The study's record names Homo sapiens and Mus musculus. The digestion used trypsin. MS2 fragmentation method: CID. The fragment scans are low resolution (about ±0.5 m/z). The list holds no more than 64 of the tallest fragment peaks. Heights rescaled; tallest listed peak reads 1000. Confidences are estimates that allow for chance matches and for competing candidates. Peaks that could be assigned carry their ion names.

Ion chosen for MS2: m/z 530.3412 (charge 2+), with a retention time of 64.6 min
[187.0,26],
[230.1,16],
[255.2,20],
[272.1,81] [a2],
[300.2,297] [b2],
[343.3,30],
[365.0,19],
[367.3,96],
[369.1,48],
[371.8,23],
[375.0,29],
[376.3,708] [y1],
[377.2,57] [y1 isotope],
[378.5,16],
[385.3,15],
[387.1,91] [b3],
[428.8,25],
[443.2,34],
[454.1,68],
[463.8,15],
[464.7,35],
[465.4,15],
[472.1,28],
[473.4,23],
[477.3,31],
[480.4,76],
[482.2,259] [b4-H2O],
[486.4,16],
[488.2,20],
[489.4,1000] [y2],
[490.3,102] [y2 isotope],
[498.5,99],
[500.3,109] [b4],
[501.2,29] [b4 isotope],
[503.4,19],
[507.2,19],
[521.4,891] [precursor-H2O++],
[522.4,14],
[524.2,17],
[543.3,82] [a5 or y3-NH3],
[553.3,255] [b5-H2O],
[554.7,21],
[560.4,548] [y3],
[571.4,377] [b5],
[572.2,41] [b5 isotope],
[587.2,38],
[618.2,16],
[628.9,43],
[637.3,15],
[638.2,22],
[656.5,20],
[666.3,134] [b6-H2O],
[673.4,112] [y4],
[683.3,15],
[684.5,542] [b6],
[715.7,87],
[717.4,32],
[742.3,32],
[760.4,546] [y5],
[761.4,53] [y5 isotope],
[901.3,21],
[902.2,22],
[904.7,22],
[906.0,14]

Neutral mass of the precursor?
Result 1058.668 Da; calc: (m/z − 1.00728) × 2.

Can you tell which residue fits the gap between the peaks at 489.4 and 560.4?
With a residue mass of 71.0, alanine (A) matches the gap of 71.0.

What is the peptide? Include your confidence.
LWSLALK(+229.16) (near certain, 99%)

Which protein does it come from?
Spectrin alpha chain, erythrocytic 1 (Spta1, P08032, Mus musculus), residues 247 to 253.

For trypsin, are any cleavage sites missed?
Count: 0.

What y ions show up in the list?
y1, y2, y3, y4 and y5.